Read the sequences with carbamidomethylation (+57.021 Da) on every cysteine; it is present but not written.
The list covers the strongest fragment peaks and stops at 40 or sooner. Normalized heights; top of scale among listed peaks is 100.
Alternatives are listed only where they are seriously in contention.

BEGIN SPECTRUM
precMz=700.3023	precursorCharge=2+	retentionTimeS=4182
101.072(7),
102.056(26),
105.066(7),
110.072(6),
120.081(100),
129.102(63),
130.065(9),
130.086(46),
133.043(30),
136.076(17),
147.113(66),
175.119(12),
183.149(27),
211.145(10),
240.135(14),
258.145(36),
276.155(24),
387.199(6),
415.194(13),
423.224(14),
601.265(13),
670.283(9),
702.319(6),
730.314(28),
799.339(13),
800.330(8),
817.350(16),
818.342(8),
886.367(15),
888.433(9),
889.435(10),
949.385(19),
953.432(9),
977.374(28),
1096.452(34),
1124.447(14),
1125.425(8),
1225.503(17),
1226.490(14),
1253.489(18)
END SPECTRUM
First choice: REEWESCFEK (prob. 0.99)
Modified residues: only the fixed ones
Chemical formula: C60H86N16O21S
Monoisotopic mass: 1398.5874 Da
Explained intensity: 78%
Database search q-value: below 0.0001
Order taken from the database: R1-E3
Fragment assignments: 120.081 imm(F), 147.113 y1, 129.102 y1-H2O, 130.086 y1-NH3, 258.145 y2-H2O, 1096.452 y8-H2O, 133.043 imm(C(cam)), 977.374 b7, 730.314 b5, 102.056 imm(E), 276.155 y2, 949.385 a7, 1253.489 b9, 1225.503 a9, 817.350 b6, 423.224 y3, 1124.447 b8, 799.339 y6, 415.194 b3, 601.265 b4, 670.283 y5, 800.330 b6-NH3, 387.199 a3, 702.319 a5

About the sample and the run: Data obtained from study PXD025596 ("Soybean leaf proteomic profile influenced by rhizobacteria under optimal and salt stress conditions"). Material from Glycine max was analysed. Sample details: material: leaf; setting: growth chamber, vermiculite; time: 28 days after planting. Proteolytic enzyme: trypsin. MS used: Q Exactive HF.